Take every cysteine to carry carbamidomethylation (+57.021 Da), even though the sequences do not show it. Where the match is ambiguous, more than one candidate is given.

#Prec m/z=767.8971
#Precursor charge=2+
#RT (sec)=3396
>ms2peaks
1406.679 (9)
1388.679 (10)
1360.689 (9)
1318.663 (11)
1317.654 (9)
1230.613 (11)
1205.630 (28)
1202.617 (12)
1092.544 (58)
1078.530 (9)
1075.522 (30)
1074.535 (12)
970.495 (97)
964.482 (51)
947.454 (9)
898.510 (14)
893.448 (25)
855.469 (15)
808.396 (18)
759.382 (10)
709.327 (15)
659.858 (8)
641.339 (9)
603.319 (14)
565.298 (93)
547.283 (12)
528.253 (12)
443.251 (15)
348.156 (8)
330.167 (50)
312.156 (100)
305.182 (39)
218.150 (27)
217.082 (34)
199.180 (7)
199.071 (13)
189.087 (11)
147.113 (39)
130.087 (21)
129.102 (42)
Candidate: DTLIQAGRDPYSAK - confident
Formula: C66H107N19O23
Calculated monoisotopic mass: 1533.7787 Da
Cleavages seen: 10 of 13
Protein's organism: Helicobacter cinaedi
Stretches of unproven order: D1-T2, G7-R8, P10-Y11
Fragment assignments: b3-H2O at 312.156 | b9 at 970.495 | y5 at 565.298 | y10 at 1092.544 | y9 at 964.482 | b3 at 330.167 | y1-H2O at 129.102 | y3 at 305.182 | y1 at 147.113 | b2 at 217.082 | y10-NH3 at 1075.522 | y11 at 1205.630 | y2 at 218.150 | y8 at 893.448 | y1-NH3 at 130.087 | b8 at 855.469 | b4 at 443.251 | y11++ at 603.319 | b2-H2O at 199.071 | y10-H2O at 1074.535 | a11 at 1202.617 | y5-H2O at 547.283 | b11 at 1230.613 | a2 at 189.087 | b12 isotope at 1318.663 | b13 at 1388.679 | precursor-NH3++ at 759.382 | y9-NH3 at 947.454 | a13 at 1360.689 | b12 at 1317.654 | y12++ at 659.858 | internal PYS at 348.156

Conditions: The sample was taken from Helicobacter cinaedi CCUG 18818 = ATCC BAA-847. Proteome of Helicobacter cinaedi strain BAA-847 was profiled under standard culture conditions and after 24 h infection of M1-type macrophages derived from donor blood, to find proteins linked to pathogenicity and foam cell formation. Sample conditions: strain: ATCC BAA-847. enzyme=trypsin. Acquired on Q Exactive HF.